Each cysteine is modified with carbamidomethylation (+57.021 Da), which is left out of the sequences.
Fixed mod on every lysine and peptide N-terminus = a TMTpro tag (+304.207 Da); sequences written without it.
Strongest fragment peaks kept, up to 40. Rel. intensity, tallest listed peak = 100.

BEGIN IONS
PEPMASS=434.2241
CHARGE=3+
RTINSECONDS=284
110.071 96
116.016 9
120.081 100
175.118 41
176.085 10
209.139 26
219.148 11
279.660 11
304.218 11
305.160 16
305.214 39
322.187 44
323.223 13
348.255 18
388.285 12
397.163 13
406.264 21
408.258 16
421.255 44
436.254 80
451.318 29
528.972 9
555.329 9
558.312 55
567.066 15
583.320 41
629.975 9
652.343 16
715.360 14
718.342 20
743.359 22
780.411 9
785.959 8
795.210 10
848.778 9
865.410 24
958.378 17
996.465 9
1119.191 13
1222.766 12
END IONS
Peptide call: MFCHVFR, probability 0.99
Mods: only the fixed ones
Chemical formula: C53[13C]7H90N14[15N]2O12S2
Monoisotopic mass: 1299.6541 Da
Precursor mass error: -2.8 ppm
Intensity explained: 70%
Protein's organism: Homo sapiens
Order taken from the database: none
Annotation:
175.118,y1
322.187,y2
421.255,y3
558.312,y4
279.660,y4++
718.342,y5
865.410,y6
436.254,b1
583.320,b2
743.359,b3
305.160,y2-NH3
408.258,a1
555.329,a2
715.360,a3
397.163,internal CHV
110.071,imm. H
120.081,imm. F
305.214,tag ion

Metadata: Origin (species): Homo sapiens. The sample was digested using trypsin. Mass spectrometer Orbitrap Astral, fragmentation HCD.